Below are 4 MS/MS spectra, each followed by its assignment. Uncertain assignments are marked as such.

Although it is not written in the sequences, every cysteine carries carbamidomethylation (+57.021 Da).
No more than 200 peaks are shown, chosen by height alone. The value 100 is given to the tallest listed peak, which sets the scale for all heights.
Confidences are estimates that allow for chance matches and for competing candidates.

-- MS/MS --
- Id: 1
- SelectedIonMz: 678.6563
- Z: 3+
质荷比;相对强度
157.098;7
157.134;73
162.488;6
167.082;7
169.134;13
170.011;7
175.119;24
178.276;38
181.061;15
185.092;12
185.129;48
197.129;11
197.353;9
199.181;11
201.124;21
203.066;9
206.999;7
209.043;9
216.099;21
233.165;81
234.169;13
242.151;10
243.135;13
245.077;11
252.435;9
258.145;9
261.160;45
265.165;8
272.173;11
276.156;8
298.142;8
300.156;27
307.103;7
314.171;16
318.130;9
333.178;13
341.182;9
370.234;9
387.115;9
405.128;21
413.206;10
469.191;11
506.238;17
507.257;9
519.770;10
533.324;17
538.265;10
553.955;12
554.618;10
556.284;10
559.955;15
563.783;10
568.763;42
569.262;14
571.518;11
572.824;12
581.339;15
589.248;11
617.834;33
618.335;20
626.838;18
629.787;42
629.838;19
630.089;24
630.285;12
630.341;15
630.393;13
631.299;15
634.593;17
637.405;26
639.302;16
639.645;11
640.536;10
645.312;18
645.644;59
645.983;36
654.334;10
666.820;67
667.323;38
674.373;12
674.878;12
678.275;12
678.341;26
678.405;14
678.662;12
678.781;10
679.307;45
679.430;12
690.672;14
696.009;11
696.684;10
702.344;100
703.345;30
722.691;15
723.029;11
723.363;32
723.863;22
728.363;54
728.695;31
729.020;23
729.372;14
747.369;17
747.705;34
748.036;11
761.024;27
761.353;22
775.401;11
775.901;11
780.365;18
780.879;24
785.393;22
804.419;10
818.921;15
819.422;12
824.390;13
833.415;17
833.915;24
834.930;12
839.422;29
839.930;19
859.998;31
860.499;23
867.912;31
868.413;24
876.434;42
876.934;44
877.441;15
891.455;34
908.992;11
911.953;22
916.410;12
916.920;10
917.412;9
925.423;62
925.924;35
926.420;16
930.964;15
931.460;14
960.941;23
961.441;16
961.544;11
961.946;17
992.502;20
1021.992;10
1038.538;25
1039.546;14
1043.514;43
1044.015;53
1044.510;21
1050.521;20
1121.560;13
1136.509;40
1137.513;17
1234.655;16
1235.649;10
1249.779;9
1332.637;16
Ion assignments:
  276.156 y2 +EK
  333.178 y3 +G
  1136.509 y11
  568.763 y11++
  723.363 y14++ +LPV
  780.879 y15++ +D
  824.390 y16++ +S
  867.912 y17++ +S
  925.423 y18++ +D
  960.941 y19++ +A
  185.129 b2 +LA
  300.156 b3 +D
  589.248 b6 +SSD
  702.344 b7 +L
  1332.637 b12
  666.820 b12++
  258.145 y2-H2O
  785.393 y9-H3PO4
  1038.538 y11-H3PO4
  519.770 y11-H3PO4++
  674.373 y14-H3PO4++
  775.401 y16-H3PO4++
  818.921 y17-H3PO4++
  876.434 y18-H3PO4++
  916.410 y18-H2O++
  911.953 y19-H3PO4++
  1234.655 b12-H3PO4
  617.834 b12-H3PO4++
  157.134 a2
  678.662 precursor+++
  216.099 int SGA
  405.128 int DSSD
  413.206 int SDLP
  631.299 int PVPRT[+79.9663]
  569.262 y11++ isotope
  618.335 b12-H3PO4++ isotope
  667.323 b12++ isotope
  674.878 y14-H3PO4++ isotope
  703.345 b7 isotope
  723.863 y14++ isotope
  775.901 y16-H3PO4++ isotope
  819.422 y17-H3PO4++ isotope
  868.413 y17++ isotope
  876.934 y18-H3PO4++ isotope
  877.441 y18-H3PO4++ 2nd isotope
  916.920 y18-H2O++ isotope
  917.412 y18-H2O++ 2nd isotope
  925.924 y18++ isotope
  926.420 y18++ 2nd isotope
  961.441 y19++ isotope
  961.946 y19++ 2nd isotope
  1039.546 y11-H3PO4 isotope
  1137.513 y11 isotope
  1235.649 b12-H3PO4 isotope
Peptide candidates: {"LADSSDLPVPRT[+79.9663]PGSGAGEK": 0.75, "LADSSDLPVPRTPGS[+79.9663]GAGEK": 0.25}
The fragments leave the site open.

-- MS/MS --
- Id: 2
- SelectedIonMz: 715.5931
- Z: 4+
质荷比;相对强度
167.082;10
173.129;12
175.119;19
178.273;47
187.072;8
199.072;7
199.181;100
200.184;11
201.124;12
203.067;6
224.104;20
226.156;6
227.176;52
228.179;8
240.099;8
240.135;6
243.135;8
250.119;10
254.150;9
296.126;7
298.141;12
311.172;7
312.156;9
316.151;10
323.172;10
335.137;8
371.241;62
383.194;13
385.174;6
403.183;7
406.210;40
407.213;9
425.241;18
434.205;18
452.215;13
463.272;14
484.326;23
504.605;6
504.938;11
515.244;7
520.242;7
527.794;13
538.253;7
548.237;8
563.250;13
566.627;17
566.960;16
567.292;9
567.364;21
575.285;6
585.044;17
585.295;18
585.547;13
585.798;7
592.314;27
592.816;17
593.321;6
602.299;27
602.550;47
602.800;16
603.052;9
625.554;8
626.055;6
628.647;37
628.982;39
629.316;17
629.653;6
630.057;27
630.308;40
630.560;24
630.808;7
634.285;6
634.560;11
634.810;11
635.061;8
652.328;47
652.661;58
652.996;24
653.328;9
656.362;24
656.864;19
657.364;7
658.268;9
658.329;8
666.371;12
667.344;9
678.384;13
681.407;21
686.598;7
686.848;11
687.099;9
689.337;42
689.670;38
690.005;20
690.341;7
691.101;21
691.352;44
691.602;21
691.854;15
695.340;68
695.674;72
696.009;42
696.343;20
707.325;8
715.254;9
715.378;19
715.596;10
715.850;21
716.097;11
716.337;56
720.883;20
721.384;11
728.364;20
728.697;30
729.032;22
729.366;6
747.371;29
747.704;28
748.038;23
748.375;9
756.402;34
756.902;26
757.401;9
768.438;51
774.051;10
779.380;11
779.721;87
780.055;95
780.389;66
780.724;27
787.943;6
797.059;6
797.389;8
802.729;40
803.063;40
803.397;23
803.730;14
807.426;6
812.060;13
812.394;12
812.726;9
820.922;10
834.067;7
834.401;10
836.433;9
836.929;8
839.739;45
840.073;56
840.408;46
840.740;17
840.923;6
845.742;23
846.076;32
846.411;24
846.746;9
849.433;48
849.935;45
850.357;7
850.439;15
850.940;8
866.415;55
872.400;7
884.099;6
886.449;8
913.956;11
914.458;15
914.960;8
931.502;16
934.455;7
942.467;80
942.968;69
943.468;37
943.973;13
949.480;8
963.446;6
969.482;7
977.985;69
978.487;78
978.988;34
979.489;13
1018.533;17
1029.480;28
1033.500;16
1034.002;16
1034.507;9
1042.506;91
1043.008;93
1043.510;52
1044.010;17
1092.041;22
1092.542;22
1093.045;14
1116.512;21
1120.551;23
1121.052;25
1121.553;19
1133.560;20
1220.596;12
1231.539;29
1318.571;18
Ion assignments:
  175.119 y1 +R
  463.272 y9++
  527.794 y10++ +E
  592.314 y11++ +E
  656.362 y12++ +K
  720.883 y13++ +E
  756.402 y14++ +A
  504.605 y14+++
  820.922 y15++ +E
  849.433 y16++ +G
  566.627 y16+++
  913.956 y17++ +E
  942.467 y18++ +G
  628.647 y18+++
  977.985 y19++ +A
  652.328 y19+++
  1042.506 y20++ +E
  695.340 y20+++
  1092.041 y21++ +V
  728.364 y21+++
  1120.551 y22++ +G
  747.371 y22+++
  779.721 y23+++ +P
  227.176 b2 +LL
  840.923 y16-NH3++
  425.241 b4-H3PO4
  678.384 b7-H3PO4
  807.426 b8-H3PO4
  199.181 a2
  691.101 precursor-H3PO4++++
  715.596 precursor++++
  187.072 int GE
  243.135 int LE
  254.150 int PGV
  383.194 int PGVE
  200.184 a2 isotope
  228.179 b2 isotope
  504.938 y14+++ isotope
  566.960 y16+++ isotope
  567.292 y16+++ 2nd isotope
  592.816 y11++ isotope
  593.321 y11++ 2nd isotope
  628.982 y18+++ isotope
  629.316 y18+++ 2nd isotope
  629.653 y18+++ 3rd isotope
  652.661 y19+++ isotope
  652.996 y19+++ 2nd isotope
  653.328 y19+++ 3rd isotope
  656.864 y12++ isotope
  657.364 y12++ 2nd isotope
  691.352 precursor-H3PO4++++ isotope
  691.602 precursor-H3PO4++++ 2nd isotope
  691.854 precursor-H3PO4++++ 3rd isotope
  695.674 y20+++ isotope
  696.009 y20+++ 2nd isotope
  696.343 y20+++ 3rd isotope
  715.850 precursor++++ isotope
  716.097 precursor++++ 2nd isotope
  721.384 y13++ isotope
  728.697 y21+++ isotope
  729.032 y21+++ 2nd isotope
  729.366 y21+++ 3rd isotope
  747.704 y22+++ isotope
  748.038 y22+++ 2nd isotope
  748.375 y22+++ 3rd isotope
  756.902 y14++ isotope
  757.401 y14++ 2nd isotope
  780.055 y23+++ isotope
  780.389 y23+++ 2nd isotope
  780.724 y23+++ 3rd isotope
  849.935 y16++ isotope
  850.439 y16++ 2nd isotope
  850.940 y16++ 3rd isotope
  914.458 y17++ isotope
  914.960 y17++ 2nd isotope
  942.968 y18++ isotope
  943.468 y18++ 2nd isotope
  943.973 y18++ 3rd isotope
  978.487 y19++ isotope
  978.988 y19++ 2nd isotope
  979.489 y19++ 3rd isotope
  1043.008 y20++ isotope
  1043.510 y20++ 2nd isotope
  1044.010 y20++ 3rd isotope
  1092.542 y21++ isotope
  1093.045 y21++ 2nd isotope
  1121.052 y22++ isotope
  1121.553 y22++ 2nd isotope
Peptide candidates: {"LLES[+79.9663]PGVEAGEGEAEKEEAGAQGRPLR": 0.99}

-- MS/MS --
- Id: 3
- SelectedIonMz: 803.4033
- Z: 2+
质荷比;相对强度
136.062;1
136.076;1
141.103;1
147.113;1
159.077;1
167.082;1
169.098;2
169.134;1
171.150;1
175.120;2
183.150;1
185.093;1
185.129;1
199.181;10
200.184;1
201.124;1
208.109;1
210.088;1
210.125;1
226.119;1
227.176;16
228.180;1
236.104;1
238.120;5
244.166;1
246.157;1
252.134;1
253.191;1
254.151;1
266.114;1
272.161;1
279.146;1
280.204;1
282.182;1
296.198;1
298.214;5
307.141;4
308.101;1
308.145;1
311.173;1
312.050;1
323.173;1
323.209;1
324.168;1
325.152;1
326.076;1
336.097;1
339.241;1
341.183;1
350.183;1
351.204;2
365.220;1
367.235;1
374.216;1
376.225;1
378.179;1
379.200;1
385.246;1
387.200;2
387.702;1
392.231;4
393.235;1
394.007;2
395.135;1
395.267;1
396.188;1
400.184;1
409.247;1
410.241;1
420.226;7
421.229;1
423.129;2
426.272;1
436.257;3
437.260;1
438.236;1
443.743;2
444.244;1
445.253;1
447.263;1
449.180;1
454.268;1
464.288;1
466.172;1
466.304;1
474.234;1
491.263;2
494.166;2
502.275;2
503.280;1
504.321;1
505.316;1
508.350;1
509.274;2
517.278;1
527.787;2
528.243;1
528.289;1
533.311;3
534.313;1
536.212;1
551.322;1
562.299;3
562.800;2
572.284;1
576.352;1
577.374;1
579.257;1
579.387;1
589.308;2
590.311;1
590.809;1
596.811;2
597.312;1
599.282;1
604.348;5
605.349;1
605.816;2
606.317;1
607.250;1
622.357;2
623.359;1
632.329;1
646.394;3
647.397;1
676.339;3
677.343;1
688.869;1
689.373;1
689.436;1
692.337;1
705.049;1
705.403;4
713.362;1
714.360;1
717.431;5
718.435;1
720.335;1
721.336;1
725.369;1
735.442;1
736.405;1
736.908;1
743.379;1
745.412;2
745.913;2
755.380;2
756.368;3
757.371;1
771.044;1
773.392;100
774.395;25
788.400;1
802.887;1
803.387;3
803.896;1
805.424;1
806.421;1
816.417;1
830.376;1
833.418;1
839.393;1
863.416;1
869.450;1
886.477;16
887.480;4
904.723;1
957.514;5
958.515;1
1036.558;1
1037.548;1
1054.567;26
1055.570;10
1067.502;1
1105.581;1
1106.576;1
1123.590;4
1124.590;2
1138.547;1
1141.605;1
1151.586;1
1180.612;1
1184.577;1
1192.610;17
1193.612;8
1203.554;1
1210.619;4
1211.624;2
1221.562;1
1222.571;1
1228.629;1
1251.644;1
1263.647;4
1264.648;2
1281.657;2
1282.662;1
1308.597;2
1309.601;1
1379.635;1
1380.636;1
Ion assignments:
  175.120 y1 +R
  246.157 y2 +A
  374.216 y3 +Q
  445.253 y4 +A
  502.275 y5 +G
  589.308 y6 +S
  676.339 y7 +S
  773.392 y8 +P
  387.200 y8++
  886.477 y9 +L
  443.743 y9++
  957.514 y10 +A
  1054.567 y11 +P
  527.787 y11++
  1221.562 y12 +S[+79.9663]
  1308.597 y13 +S
  1379.635 y14 +A
  227.176 b2 +LL
  298.214 b3 +A
  385.246 b4 +S
  720.335 b7 +S[+79.9663]PA
  833.418 b8 +L
  572.284 y6-NH3
  755.380 y8-H2O
  756.368 y8-NH3
  869.450 y9-NH3
  1036.558 y11-H2O
  1037.548 y11-NH3
  1123.590 y12-H3PO4
  1203.554 y12-H2O
  562.299 y12-H3PO4++
  1210.619 y13-H3PO4
  605.816 y13-H3PO4++
  1281.657 y14-H3PO4
  280.204 b3-H2O
  367.235 b4-H2O
  454.268 b5-H3PO4
  551.322 b6-H3PO4
  622.357 b7-H3PO4
  735.442 b8-H3PO4
  199.181 a2
  692.337 a7
  805.424 a8
  141.103 int PA-CO
  159.077 int AS
  167.082 int PS-H2O
  169.098 int PA
  185.093 int PS
  185.129 int LA
  254.151 int LAS-H2O
  272.161 int LAS
  282.182 int PAL
  326.076 int ASS[+79.9663]
  336.097 int S[+79.9663]PA
  400.184 int PSSGA
  423.129 int ASS[+79.9663]P
  449.180 int S[+79.9663]PAL
  528.243 int PSSGAQ
  200.184 a2 isotope
  228.180 b2 isotope
  387.702 y8++ isotope
  444.244 y9++ isotope
  503.280 y5 isotope
  528.289 y11++ isotope
  562.800 y12-H3PO4++ isotope
  590.311 y6 isotope
  606.317 y13-H3PO4++ isotope
  623.359 b7-H3PO4 isotope
  677.343 y7 isotope
  721.336 b7 isotope
  757.371 y8-NH3 isotope
  774.395 y8 isotope
  806.421 a8 isotope
  887.480 y9 isotope
  958.515 y10 isotope
  1055.570 y11 isotope
  1124.590 y12-H3PO4 isotope
  1211.624 y13-H3PO4 isotope
  1222.571 y12 isotope
  1282.662 y14-H3PO4 isotope
  1309.601 y13 isotope
  1380.636 y14 isotope
Peptide candidates: {"LLASS[+79.9663]PALPSSGAQAR": 0.98}

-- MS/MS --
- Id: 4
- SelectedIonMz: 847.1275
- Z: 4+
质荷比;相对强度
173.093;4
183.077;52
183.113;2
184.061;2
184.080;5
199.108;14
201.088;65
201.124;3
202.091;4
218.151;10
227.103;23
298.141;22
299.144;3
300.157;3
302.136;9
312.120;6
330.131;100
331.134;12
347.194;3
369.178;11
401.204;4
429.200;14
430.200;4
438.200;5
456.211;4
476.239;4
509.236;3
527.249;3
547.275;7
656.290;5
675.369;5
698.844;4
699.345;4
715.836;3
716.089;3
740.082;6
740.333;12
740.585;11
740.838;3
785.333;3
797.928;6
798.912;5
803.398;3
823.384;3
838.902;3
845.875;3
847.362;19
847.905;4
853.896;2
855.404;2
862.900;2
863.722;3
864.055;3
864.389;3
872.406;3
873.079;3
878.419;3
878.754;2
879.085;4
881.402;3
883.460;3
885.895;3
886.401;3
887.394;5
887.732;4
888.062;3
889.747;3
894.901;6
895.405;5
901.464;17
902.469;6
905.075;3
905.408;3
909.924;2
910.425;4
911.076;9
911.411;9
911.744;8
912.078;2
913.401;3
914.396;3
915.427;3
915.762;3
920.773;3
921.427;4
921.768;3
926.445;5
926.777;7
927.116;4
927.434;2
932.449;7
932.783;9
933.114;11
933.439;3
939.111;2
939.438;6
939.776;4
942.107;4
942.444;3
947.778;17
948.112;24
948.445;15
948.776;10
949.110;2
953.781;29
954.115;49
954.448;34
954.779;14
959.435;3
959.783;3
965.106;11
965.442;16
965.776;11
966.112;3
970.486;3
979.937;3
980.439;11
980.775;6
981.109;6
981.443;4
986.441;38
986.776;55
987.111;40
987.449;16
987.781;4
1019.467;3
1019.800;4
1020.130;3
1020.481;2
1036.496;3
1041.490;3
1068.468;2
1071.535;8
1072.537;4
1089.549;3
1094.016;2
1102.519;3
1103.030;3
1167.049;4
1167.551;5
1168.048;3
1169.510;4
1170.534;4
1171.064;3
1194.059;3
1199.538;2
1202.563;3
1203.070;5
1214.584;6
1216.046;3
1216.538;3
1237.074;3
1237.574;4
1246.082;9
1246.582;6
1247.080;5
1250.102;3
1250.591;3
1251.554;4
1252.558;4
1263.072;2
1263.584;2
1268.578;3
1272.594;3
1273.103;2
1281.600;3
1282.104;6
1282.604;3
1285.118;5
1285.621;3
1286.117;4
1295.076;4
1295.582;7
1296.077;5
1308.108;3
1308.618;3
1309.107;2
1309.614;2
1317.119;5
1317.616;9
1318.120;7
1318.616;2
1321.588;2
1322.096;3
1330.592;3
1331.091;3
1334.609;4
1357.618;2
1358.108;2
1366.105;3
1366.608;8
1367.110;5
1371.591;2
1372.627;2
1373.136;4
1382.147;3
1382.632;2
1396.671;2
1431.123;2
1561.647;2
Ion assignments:
  218.151 y2 +AK
  347.194 y3 +E
  476.239 y4 +E
  547.275 y5 +A
  675.369 y6 +K
  901.464 y8 +PE
  1068.468 y9 +S[+79.9663]
  1169.510 y10 +T
  1268.578 y11 +V
  1396.671 y12 +K
  698.844 y12++
  1216.046 y20++
  1251.554 y21++ +A
  1295.076 y22++ +S
  863.722 y22+++
  1330.592 y23++ +A
  887.394 y23+++
  1366.105 y24++ +A
  911.076 y24+++
  986.441 y26+++ +PE
  1019.467 y27+++ +V
  201.088 b2 +[+42.0106]-SA
  330.131 b3 +E
  429.200 b4 +V
  201.124 y2-NH3
  883.460 y8-H2O
  970.486 y9-H3PO4
  1071.535 y10-H3PO4
  885.895 y15-NH3++
  909.924 y16-H3PO4++
  1102.519 y19-H3PO4++
  1167.049 y20-H3PO4++
  1202.563 y21-H3PO4++
  1246.082 y22-H3PO4++
  1263.072 y22-CH4SO++
  1281.600 y23-H3PO4++
  1321.588 y23-H2O++
  1317.119 y24-H3PO4++
  183.077 b2-H2O
  312.120 b3-H2O
  173.093 a2
  302.136 a3
  401.204 a4
  199.108 int PE-CO
  227.103 int PE
  298.141 int PEA
  300.157 int AEV
  369.178 int PEAA
  456.211 int PEAAS
  527.249 int PEAASA
  184.080 b2-H2O isotope
  202.091 b2 isotope
  299.144 int PEA isotope
  331.134 b3 isotope
  430.200 b4 isotope
  699.345 y12++ isotope
  864.055 y22+++ isotope
  864.389 y22+++ 2nd isotope
  886.401 y15-NH3++ isotope
  887.732 y23+++ isotope
  888.062 y23+++ 2nd isotope
  902.469 y8 isotope
  910.425 y16-H3PO4++ isotope
  911.411 y24+++ isotope
  911.744 y24+++ 2nd isotope
  912.078 y24+++ 3rd isotope
  986.776 y26+++ isotope
  987.111 y26+++ 2nd isotope
  987.449 y26+++ 3rd isotope
  1019.800 y27+++ isotope
  1020.130 y27+++ 2nd isotope
  1020.481 y27+++ 3rd isotope
  1072.537 y10-H3PO4 isotope
  1103.030 y19-H3PO4++ isotope
  1167.551 y20-H3PO4++ isotope
  1168.048 y20-H3PO4++ 2nd isotope
  1203.070 y21-H3PO4++ isotope
  1216.538 y20++ isotope
  1246.582 y22-H3PO4++ isotope
  1247.080 y22-H3PO4++ 2nd isotope
  1263.584 y22-CH4SO++ isotope
  1282.104 y23-H3PO4++ isotope
  1282.604 y23-H3PO4++ 2nd isotope
  1295.582 y22++ isotope
  1296.077 y22++ 2nd isotope
  1317.616 y24-H3PO4++ isotope
  1318.120 y24-H3PO4++ 2nd isotope
  1318.616 y24-H3PO4++ 3rd isotope
  1322.096 y23-H2O++ isotope
  1331.091 y23++ isotope
  1366.608 y24++ isotope
  1367.110 y24++ 2nd isotope
Peptide candidates: {"[+42.0106]-SAEVPEAASAEEQKEM[+15.9949]EDKVTS[+79.9663]PEKAEEAK": 0.95}

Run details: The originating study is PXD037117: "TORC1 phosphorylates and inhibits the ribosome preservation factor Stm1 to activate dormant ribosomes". Species listed for the study: Saccharomyces cerevisiae and Homo sapiens. MS/MS acquired on Orbitrap Fusion Lumos.